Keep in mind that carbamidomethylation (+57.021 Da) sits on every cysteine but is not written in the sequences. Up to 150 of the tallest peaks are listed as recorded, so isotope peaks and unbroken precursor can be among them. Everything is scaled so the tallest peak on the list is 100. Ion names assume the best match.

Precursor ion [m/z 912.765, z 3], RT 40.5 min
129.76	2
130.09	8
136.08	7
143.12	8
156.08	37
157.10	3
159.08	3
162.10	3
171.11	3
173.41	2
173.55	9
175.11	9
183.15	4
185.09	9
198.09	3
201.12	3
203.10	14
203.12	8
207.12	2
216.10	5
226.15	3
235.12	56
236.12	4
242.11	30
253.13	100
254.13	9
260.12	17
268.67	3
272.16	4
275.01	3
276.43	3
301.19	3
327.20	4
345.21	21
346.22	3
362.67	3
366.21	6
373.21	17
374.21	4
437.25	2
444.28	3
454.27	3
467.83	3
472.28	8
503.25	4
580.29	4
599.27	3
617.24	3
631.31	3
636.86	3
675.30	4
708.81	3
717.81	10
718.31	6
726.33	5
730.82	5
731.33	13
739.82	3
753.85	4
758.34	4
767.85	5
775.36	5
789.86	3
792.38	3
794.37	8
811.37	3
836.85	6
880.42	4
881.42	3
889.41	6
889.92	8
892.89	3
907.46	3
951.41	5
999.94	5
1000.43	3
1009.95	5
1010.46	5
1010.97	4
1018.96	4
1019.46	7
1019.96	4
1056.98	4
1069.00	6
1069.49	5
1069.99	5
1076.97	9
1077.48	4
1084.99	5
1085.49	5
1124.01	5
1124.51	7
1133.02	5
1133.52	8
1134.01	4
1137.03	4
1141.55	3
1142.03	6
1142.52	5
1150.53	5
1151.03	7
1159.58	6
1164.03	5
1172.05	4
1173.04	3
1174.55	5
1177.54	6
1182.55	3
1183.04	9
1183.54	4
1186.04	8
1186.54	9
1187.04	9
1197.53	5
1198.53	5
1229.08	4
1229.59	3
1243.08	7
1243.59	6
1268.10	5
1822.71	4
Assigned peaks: [(253.13, "y2"), (235.12, "y2-H2O"), (156.08, "y1"), (242.11, "b3-H2O"), (345.21, "a4"), (260.12, "b3"), (373.21, "b4"), (203.10, "b2"), (1186.54, "b23^2 isotope"), (175.11, "a2"), (185.09, "b2-H2O"), (1187.04, "b23^2 2nd isotope"), (254.13, "y2 isotope"), (1186.04, "b23^2"), (472.28, "b5"), (143.12, "GI-CO internal"), (889.92, "y16^2 isotope"), (1133.52, "y21^2 isotope"), (1151.03, "b22^2 isotope"), (1124.51, "y21-H2O^2 isotope"), (136.08, "Imm-Y"), (1019.46, "y19^2 isotope"), (889.41, "y16^2"), (366.21, "y3"), (1069.00, "b21^2"), (1133.02, "y21^2"), (1124.01, "y21-H2O^2"), (1197.53, "y10"), (1009.95, "y19-H2O^2"), (1198.53, "y10 isotope"), (1069.99, "b21^2 2nd isotope"), (767.85, "y13^2"), (1150.53, "b22^2"), (1010.46, "y19-H2O^2 isotope"), (1069.49, "b21^2 isotope"), (1134.01, "y21^2 2nd isotope"), (236.12, "y2-H2O isotope"), (374.21, "PIY internal"), (1019.96, "y19^2 2nd isotope"), (1018.96, "y19^2"), (272.16, "TGI internal"), (811.37, "y14^2"), (1182.55, "y22^2"), (171.11, "GI internal"), (599.27, "y10^2"), (454.27, "b5-H2O"), (201.12, "TV internal"), (444.28, "a5"), (159.08, "TG internal"), (346.22, "a4 isotope"), (157.10, "GV internal"), (437.25, "y4")]
Plausible peptides: {"TTGIVLDSGDGVSHTVPIYEGYALPH with a calcium ion in place of two protons (+37.947 Da); the site is not settled": 0.90}
Precursor neutral mass: 2735.273 Da

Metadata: The digest was prepared with trypsin. The instrument in this experiment was Orbitrap Fusion.